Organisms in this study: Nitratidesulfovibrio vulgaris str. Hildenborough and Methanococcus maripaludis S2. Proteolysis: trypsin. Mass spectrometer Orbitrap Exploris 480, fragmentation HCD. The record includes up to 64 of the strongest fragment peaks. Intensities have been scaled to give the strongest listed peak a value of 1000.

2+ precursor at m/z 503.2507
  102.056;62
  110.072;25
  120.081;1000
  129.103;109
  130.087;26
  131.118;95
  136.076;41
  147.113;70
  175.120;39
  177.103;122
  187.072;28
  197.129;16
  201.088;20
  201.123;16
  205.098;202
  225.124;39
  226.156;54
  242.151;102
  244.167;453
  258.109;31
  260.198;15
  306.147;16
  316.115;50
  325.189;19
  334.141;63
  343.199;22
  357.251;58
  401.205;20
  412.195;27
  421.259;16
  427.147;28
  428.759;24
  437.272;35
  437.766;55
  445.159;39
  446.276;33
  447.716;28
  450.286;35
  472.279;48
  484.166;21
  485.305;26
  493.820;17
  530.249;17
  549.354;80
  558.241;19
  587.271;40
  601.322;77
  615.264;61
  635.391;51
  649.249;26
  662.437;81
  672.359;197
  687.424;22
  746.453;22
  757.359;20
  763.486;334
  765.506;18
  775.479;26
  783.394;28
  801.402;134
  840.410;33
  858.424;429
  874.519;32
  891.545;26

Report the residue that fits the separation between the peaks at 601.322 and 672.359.
Gap of 71.037 observed, consistent with residue mass 71.037 for alanine (A).

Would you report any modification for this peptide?
No modification to report.

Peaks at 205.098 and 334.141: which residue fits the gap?
Here the gap is 129.043, a match for glutamate (E) with its residue mass of 129.043.

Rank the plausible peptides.
FGEAEDIPK
Confidence: 99%

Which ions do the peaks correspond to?
102.056 -> immonium E, 120.081 -> immonium F, 129.103 -> y1-H2O, 130.087 -> y1-NH3, 147.113 -> y1, 177.103 -> a2, 187.072 -> internal-GE, 201.088 -> internal-EA, 205.098 -> b2, 226.156 -> y2-H2O, 244.167 -> y2, 258.109 -> internal-GEA, 306.147 -> a3, 316.115 -> internal-AED, 334.141 -> b3, 357.251 -> y3, 401.205 -> y7^2, 445.159 -> internal-EAED, 472.279 -> y4, 601.322 -> y5, 649.249 -> b6, 672.359 -> y6, 783.394 -> y7-H2O, 801.402 -> y7, 840.410 -> y8-H2O, 858.424 -> y8
Likely interfering peptide: LQTIVFRK, charge 2, m/z 502.82; its peaks: 242.151 -> b2, 343.199 -> b3, 450.286 -> y3, 549.354 -> y4, 662.437 -> y5, 763.486 -> y6, 891.545 -> y7